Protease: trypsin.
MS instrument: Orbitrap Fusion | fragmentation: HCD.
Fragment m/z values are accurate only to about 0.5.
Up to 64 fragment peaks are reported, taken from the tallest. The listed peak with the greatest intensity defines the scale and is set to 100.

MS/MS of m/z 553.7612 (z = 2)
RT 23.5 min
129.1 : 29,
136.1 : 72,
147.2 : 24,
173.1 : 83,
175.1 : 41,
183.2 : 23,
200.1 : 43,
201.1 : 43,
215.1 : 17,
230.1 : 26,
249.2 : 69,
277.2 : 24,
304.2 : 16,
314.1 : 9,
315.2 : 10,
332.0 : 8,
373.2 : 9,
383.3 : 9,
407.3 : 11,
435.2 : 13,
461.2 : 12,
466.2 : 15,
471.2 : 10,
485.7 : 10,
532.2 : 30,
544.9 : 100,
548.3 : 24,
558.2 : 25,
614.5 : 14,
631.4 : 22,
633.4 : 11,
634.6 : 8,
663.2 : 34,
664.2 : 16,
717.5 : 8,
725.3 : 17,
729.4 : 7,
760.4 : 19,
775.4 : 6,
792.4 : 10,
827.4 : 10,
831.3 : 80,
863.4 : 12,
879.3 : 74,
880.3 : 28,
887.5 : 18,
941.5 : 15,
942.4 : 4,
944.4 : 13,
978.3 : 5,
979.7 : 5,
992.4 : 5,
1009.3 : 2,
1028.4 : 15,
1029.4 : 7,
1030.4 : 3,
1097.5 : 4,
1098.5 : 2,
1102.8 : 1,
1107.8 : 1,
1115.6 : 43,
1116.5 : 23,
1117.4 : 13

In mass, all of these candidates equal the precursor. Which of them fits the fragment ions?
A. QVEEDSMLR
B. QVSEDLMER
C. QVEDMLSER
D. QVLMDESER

Option B, QVSEDLMER. How many b and y ions does each candidate match? 3 for A, 10 for B, 4 for C and 5 for D.

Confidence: very high, 99%
Peak identities:
- 544.9: precursor-H2O++
- 879.3: y(7)
- 200.1: a(2)
- 175.1: y(1)
- 663.2: y(5)
- 880.3: y(7) isotope
- 548.3: y(4)
- 664.2: y(5) isotope
- 304.2: y(2)
- 435.2: y(3)
- 315.2: b(3)
- 792.4: y(6)
- 332.0: y(5)++
- 978.3: y(8)